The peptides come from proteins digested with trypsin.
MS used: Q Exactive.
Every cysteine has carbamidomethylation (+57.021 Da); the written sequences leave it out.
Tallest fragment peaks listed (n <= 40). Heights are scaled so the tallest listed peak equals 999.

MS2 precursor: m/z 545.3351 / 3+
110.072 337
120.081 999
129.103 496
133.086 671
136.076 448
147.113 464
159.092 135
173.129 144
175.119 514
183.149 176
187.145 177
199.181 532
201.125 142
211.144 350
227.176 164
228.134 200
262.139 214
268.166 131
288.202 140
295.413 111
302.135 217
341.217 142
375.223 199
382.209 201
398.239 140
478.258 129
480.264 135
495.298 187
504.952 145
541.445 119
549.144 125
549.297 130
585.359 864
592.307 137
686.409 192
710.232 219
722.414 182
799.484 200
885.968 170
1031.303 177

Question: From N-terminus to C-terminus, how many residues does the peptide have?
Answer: The peptide is 15 residues long.

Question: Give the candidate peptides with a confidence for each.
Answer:
* ILNPGLNILTPIIDK, probability 99%

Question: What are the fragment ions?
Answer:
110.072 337 ?
120.081 999 ?
129.103 496 y1-H2O+
133.086 671 ?
136.076 448 ?
147.113 464 y1+
159.092 135 ?
173.129 144 ?
175.119 514 ?
183.149 176 ?
187.145 177 ?
199.181 532 a2+
201.125 142 ?
211.144 350 ?
227.176 164 b2+
228.134 200 ?
262.139 214 y2+
268.166 131 int(PGL)
288.202 140 ?
295.413 111 ?
302.135 217 ?
341.217 142 b3+
375.223 199 y3+
382.209 201 int(LNPG)
398.239 140 int(GLNI)
478.258 129 b5-NH3+
480.264 135 ?
495.298 187 b5+
504.952 145 ?
541.445 119 ?
549.144 125 ?
549.297 130 ?
585.359 864 y5+
592.307 137 ?
686.409 192 y6+
710.232 219 ?
722.414 182 b7+
799.484 200 y7+
885.968 170 ?
1031.303 177 ?

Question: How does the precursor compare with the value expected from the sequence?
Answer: By calculation the m/z is 545.3344, which means an error of +1.2 ppm.

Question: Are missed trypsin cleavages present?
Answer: No site was missed.

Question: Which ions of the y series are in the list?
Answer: y1, y2, y3, y5, y6 and y7.

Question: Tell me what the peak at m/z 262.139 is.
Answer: The peak at m/z 262.139 is assigned to y2+, which represents the last 2 residues (DK), charge 1+.